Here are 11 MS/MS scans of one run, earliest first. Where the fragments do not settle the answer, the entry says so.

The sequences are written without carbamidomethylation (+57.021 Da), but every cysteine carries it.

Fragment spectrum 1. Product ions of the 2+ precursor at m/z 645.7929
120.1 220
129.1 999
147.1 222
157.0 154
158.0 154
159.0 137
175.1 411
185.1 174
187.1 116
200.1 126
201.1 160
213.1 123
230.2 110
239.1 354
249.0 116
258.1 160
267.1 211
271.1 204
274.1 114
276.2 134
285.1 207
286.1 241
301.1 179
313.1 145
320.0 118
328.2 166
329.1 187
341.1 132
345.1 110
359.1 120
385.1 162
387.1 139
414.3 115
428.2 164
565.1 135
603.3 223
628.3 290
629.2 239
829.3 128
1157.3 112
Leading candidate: HEAQLFCEEK, 90%
Modifications: only the fixed ones
Molecular formula: C55H83N15O19S
Explained intensity: 36%
Observed mass: 1289.571 Da
Peak annotations: [(120.1, "imm. F"), (129.1, "y1-H2O"), (147.1, "y1"), (239.1, "a2"), (249.0, "b2-H2O"), (258.1, "y2-H2O"), (267.1, "b2"), (276.2, "y2"), (320.0, "b3-H2O"), (387.1, "y3-H2O"), (565.1, "y4")]

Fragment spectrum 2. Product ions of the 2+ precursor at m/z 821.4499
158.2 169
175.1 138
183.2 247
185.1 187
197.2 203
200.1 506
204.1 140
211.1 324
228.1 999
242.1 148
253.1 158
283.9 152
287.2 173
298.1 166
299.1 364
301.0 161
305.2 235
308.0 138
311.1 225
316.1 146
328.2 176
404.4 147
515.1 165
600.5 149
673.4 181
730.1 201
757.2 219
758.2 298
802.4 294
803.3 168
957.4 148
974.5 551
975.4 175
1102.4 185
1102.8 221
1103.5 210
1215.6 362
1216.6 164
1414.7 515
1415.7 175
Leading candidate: VQAQIQGDEIRVTGK, 99%
Modifications: none
Molecular formula: C69H120N22O24
Explained intensity: 58%
Observed mass: 1640.885 Da
Peak annotations: [(200.1, "a2"), (204.1, "y2"), (211.1, "b2-NH3"), (228.1, "b2"), (287.2, "y3-H2O"), (299.1, "b3"), (305.2, "y3"), (673.4, "y6"), (802.4, "y7"), (803.3, "y7 M+1"), (957.4, "y9-NH3"), (974.5, "y9"), (975.4, "y9 M+1"), (1102.4, "y10"), (1215.6, "y11"), (1216.6, "y11 M+1"), (1414.7, "y13"), (1415.7, "y13 M+1")]

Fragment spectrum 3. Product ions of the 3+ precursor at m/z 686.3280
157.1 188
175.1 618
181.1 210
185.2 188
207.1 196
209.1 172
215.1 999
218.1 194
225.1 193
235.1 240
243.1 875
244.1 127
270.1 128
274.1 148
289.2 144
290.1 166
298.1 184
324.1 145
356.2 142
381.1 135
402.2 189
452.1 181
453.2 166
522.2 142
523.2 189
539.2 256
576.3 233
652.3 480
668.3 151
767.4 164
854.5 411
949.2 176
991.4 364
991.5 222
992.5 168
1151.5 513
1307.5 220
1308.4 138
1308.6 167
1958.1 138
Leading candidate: IEIAYCGVCHSDLHQVR, 99%
Modifications: only the fixed ones
Molecular formula: C87H137N27O27S2
Explained intensity: 64%
Observed mass: 2055.962 Da
Peak annotations: [(157.1, "y1-H2O"), (175.1, "y1"), (215.1, "a2"), (225.1, "b2-H2O"), (243.1, "b2"), (270.1, "y4++"), (274.1, "y2"), (356.2, "b3"), (402.2, "y3"), (522.2, "y4-NH3"), (539.2, "y4"), (576.3, "y9++"), (652.3, "y5"), (767.4, "y6"), (854.5, "y7"), (991.4, "y8"), (1151.5, "y9"), (1307.5, "y11"), (1308.4, "y11 M+1")]

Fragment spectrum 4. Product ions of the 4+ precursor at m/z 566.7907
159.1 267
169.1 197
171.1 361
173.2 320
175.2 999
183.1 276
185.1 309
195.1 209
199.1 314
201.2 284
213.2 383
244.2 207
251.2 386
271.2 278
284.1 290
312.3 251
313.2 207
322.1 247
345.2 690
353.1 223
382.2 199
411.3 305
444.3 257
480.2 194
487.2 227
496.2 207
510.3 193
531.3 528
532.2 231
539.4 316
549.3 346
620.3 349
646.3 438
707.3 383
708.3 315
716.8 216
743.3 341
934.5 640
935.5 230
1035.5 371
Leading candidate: LAHGNGEYLIHGTSAPDSVGLR, 90%
Modifications: none
Molecular formula: C98H154N30O32
Explained intensity: 36%
Observed mass: 2263.134 Da
Peak annotations: [(173.2, "y3++"), (175.2, "y1"), (185.1, "b2"), (271.2, "y2-NH3"), (322.1, "b3"), (345.2, "y3"), (444.3, "y4"), (531.3, "y5"), (646.3, "y6"), (716.8, "b14-H2O++"), (743.3, "y7")]

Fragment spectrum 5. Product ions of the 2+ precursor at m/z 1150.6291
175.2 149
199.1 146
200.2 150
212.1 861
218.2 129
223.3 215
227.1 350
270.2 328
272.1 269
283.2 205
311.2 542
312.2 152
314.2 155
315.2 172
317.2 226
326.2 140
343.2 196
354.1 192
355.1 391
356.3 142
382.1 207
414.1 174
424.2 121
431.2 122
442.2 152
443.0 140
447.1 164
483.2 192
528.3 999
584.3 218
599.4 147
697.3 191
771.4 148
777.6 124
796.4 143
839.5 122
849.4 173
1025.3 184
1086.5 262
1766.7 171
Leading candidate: LGVATPEKQTIVVDYSAPNVAK, 90%
Modifications: none
Molecular formula: C103H170N26O33
Explained intensity: 31%
Observed mass: 2299.244 Da
Peak annotations: [(200.2, "y2-H2O"), (218.2, "y2"), (270.2, "b3"), (317.2, "y3"), (414.1, "y4-NH3 or a5"), (424.2, "b5-H2O"), (431.2, "y4"), (442.2, "b5"), (528.3, "y5"), (599.4, "y6"), (796.4, "b8"), (849.4, "y8")]

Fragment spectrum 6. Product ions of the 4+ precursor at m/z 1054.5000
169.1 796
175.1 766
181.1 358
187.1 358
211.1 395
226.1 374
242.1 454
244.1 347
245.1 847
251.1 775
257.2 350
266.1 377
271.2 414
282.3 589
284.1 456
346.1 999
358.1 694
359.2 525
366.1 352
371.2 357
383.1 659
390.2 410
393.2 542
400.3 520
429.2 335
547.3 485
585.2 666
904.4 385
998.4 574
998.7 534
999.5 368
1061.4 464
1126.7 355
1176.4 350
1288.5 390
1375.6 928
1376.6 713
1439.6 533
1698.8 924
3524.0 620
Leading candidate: VSYIKLDAATMQQPVSDADIQSYYDQHQDQFTQPQR, 30% / VSYIKLDAATMQQPVSDADLQSYYDQHQDQFTQPQR, 30%
Observed mass: 4213.971 Da
Peak annotations for the first candidate: [(169.1, "b2-H2O"), (175.1, "y1"), (187.1, "b2"), (400.3, "y3"), (904.4, "y7"), (1698.8, "y29++")]

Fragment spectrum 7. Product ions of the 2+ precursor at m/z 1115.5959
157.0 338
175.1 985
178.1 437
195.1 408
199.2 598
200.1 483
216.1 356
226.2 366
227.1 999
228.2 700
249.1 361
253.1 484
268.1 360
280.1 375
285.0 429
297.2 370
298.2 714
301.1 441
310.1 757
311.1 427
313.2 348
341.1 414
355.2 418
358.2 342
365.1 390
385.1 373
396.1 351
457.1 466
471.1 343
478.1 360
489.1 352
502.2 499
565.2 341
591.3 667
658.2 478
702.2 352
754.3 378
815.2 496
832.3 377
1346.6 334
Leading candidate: LLAVGHYLESTVDIAESTRR, 90%
Modifications: none
Molecular formula: C97H160N28O32
Explained intensity: 31%
Observed mass: 2229.177 Da
Peak annotations: [(157.0, "y1-H2O"), (175.1, "y1"), (199.2, "a2"), (227.1, "b2"), (280.1, "b3-H2O"), (298.2, "b3"), (313.2, "y2-H2O"), (591.3, "b6"), (754.3, "b7"), (832.3, "y7")]

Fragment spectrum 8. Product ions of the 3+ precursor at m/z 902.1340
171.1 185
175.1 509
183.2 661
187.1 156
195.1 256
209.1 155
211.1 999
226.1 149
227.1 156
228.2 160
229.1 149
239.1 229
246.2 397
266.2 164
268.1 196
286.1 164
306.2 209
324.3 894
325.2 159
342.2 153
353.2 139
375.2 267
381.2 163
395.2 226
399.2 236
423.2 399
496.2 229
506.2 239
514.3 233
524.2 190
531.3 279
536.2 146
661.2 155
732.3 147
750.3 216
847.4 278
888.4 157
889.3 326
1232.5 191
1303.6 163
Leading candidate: IGMPLLVHGEVTHADIDIFDREAR, 90%
Modifications: none
Molecular formula: C119H190N34O36S
Explained intensity: 31%
Observed mass: 2703.380 Da
Peak annotations: [(171.1, "b2"), (175.1, "y1"), (228.2, "y2-H2O"), (246.2, "y2"), (266.2, "y4++"), (375.2, "y3"), (381.2, "b4-H2O"), (399.2, "b4"), (514.3, "y4-NH3"), (524.2, "b10++ or b15+++"), (531.3, "y4"), (661.2, "y17+++ or y11++"), (1232.5, "y10-NH3"), (1303.6, "y11-NH3")]

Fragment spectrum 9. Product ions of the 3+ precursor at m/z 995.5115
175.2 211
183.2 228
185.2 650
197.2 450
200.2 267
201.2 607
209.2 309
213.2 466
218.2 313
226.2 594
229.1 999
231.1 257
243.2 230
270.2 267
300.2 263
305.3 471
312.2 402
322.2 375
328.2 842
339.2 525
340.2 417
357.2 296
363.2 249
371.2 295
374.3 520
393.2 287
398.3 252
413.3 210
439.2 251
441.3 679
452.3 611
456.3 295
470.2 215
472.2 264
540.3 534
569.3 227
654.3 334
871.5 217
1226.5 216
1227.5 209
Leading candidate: KPMVLVILDGYGYREEQQDNAIFSAK, 90%
Modifications: none
Molecular formula: C134H210N34O41S
Explained intensity: 31%
Observed mass: 2983.513 Da
Peak annotations: [(200.2, "y2-H2O"), (201.2, "y2-NH3"), (209.2, "b2-NH3"), (218.2, "y2"), (226.2, "b2"), (305.3, "y3"), (339.2, "b3-H2O"), (357.2, "b3"), (439.2, "b4-NH3"), (452.3, "y4"), (456.3, "b4"), (569.3, "b5")]

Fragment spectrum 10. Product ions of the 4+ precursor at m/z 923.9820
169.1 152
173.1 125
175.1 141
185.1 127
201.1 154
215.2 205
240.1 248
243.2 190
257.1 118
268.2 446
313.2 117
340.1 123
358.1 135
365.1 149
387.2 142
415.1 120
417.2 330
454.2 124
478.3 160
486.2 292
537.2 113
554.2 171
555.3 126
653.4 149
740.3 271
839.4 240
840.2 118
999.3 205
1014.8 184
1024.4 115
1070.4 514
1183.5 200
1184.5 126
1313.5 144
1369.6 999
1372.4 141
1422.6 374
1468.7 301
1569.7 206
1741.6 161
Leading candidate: VTGQALTVNEKGEDVVVPGLFAVGEIACVSVHGANR, 90%
Modifications: only the fixed ones
Molecular formula: C160H262N46O52S
Explained intensity: 54%
Observed mass: 3691.899 Da
Peak annotations: [(173.1, "a2"), (175.1, "y1"), (201.1, "b2"), (240.1, "b3-H2O"), (358.1, "a4"), (417.2, "y4"), (537.2, "y5-NH3"), (554.2, "y5"), (653.4, "y6"), (740.3, "y7"), (839.4, "y8"), (840.2, "y8 M+1"), (999.3, "y9"), (1070.4, "y10"), (1183.5, "y11"), (1184.5, "y11 M+1"), (1369.6, "y13"), (1468.7, "y14")]

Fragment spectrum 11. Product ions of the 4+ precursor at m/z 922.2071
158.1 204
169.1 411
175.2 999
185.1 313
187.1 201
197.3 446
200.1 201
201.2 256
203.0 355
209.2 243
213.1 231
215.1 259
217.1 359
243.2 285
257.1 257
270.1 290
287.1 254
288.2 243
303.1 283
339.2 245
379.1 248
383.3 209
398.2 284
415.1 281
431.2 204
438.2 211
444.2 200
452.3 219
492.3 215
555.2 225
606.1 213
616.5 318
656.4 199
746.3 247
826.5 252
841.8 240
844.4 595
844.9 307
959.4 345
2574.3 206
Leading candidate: MAIGPVIDNGFYYDVDLDRTLTQEDVEALEKR, 60%
Observed mass: 3684.799 Da
Peak annotations: [(158.1, "y1-NH3"), (175.2, "y1"), (185.1, "b2-H2O"), (187.1, "b4++"), (203.0, "b2"), (217.1, "y3++"), (303.1, "y2"), (415.1, "y3-NH3"), (452.3, "b5-H2O"), (616.5, "y5"), (826.5, "y7-H2O"), (844.4, "y7"), (844.9, "y14++"), (959.4, "y8")]

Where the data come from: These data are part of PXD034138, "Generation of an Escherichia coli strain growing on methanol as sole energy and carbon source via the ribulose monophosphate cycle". In terms of species, the sample is from Escherichia coli. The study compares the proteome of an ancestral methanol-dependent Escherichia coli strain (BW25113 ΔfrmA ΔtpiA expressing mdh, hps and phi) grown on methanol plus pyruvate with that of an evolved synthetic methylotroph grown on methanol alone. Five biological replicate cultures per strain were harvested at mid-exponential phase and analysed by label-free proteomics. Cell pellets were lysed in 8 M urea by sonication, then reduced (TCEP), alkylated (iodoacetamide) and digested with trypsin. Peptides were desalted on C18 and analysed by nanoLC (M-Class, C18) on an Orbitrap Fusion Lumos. Recorded for this sample: material: cells. The peptides come from proteins digested with trypsin. Run on Orbitrap Fusion Lumos. Fragment m/z values are accurate only to about 0.5.